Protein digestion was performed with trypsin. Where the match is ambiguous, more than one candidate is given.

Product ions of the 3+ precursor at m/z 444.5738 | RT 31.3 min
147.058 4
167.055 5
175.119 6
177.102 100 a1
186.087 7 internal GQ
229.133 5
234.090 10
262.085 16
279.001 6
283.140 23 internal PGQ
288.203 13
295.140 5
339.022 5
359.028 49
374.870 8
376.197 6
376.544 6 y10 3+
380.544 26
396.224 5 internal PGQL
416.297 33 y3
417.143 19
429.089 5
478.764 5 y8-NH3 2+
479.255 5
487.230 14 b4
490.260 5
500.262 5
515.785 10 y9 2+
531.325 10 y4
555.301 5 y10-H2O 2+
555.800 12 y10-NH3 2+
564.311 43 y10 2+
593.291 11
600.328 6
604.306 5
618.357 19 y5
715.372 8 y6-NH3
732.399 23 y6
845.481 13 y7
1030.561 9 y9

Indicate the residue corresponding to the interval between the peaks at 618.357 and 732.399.
The residue mass of asparagine (N) is 114.043, which matches the gap of 114.042.

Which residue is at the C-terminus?
K, that is, lysine.

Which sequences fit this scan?
[+57.0215]-FPGQLNSDLRK, probability 0.90